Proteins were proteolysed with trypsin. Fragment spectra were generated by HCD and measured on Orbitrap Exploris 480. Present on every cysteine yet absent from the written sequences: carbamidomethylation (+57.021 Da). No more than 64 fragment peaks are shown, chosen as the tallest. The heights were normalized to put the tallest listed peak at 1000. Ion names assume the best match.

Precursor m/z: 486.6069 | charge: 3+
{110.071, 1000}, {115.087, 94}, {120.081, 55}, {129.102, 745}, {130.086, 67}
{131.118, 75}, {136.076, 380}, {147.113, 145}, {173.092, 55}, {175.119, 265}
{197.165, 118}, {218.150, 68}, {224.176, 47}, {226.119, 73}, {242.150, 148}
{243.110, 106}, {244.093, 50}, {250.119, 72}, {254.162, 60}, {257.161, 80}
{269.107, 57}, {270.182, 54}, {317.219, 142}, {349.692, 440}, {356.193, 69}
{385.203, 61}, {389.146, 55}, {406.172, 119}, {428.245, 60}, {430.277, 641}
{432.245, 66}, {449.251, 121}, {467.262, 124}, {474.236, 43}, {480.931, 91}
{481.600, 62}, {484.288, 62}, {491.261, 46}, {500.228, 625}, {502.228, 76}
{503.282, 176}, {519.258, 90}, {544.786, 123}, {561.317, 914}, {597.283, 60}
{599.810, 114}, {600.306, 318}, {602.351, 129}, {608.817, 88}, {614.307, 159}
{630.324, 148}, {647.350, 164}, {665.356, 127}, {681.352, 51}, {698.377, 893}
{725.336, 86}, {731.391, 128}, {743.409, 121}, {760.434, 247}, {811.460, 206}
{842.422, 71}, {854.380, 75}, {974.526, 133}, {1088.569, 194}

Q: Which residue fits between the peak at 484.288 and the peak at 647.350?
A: Here the gap is 163.062, a match for tyrosine (Y) with its residue mass of 163.063.

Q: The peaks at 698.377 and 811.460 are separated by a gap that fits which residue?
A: Difference 113.083, in line with leucine or isoleucine (L/I) (residue mass 113.084).

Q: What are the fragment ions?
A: 110.07 [H immonium]; 561.32 [y(5)]; 698.38 [y(6)]; 430.28 [y(4)]; 349.69 [y(6)^2+]; 136.08 [Y immonium]; 600.31 [y(10)-NH3^2+]; 175.12 [y(1)]; 760.43 [b(6)]; 811.46 [y(7)]; 1088.57 [y(9)]; 647.35 [b(5)]; 242.15 [internal LQ]; 630.32 [b(5)-NH3]; 974.53 [y(8)]; 665.36 [y(11)^2+]; 467.26 [b(4)-NH3]; 544.79 [y(9)^2+]; 449.25 [b(7)^2+]; 743.41 [b(6)-NH3]; 406.17 [internal QNY]; 243.11 [internal QN]; 480.93 [precursor-NH3^3+]; 519.26 [internal LQNY]; 608.82 [y(10)^2+]; 257.16 [y(2)-NH3]; 356.19 [internal LQN]; 484.29 [b(4)]; 269.11 [internal HM]; 681.35 [y(6)-NH3]; 224.18 [b(2)-H2O]

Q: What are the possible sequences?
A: KLQNYIHMGVVR (prob. 99%)